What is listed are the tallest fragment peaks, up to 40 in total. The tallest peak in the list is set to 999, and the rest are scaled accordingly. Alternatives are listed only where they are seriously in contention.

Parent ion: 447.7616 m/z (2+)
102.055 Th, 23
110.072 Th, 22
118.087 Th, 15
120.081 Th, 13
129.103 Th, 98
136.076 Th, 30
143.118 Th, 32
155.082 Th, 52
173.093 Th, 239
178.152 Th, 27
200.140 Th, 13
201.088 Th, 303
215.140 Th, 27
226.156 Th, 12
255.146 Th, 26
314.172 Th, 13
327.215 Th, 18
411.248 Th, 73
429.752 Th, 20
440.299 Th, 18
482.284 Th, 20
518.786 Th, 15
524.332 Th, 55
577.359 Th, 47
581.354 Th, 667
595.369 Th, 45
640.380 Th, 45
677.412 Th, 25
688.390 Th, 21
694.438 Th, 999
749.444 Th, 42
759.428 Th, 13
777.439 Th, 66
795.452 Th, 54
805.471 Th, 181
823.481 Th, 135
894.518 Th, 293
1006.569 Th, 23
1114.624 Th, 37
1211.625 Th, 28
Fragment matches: 118.087 -> y1 +V, 255.146 -> y2 +H, 411.248 -> y3 +R, 524.332 -> y4 +I, 581.354 -> y5 +G, 694.438 -> y6 +L, 823.481 -> y7 +E, 201.088 -> b2 +AE, 314.172 -> b3 +L, 640.380 -> b6 +GIR, 777.439 -> b7 +H, 677.412 -> y6-NH3, 805.471 -> y7-H2O, 759.428 -> b7-H2O, 173.093 -> a2, 749.444 -> a7, 894.518 -> precursor, 327.215 -> internal-GIR, 440.299 -> internal-LGIR, 102.055 -> E immonium, 110.072 -> H immonium
Peptide: AELGIRHV
Match confidence: very high
Other candidates: -
Modified residues: none; Precursor mass error: +0.4 ppm; Share of listed intensity explained: 84%; Bonds covered: 7 of 7; Protein: Ubiquitin-conjugating enzyme E2 S (UBE2S, Q16763); Taxon: Homo sapiens; Measured neutral mass: 893.509 Da; Residues whose order the peaks leave open: none

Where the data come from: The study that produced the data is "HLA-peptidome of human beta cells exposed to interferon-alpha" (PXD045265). The sample derives from Homo sapiens. Recorded for this sample: strain: ECN90 beta-cell line; material: pancreatic beta cells; treatment: interferon-alpha; fraction: odd HPLC fractions pool. Keep in mind that nobody digested this sample with a protease before measuring it. The data come from Q Exactive HF.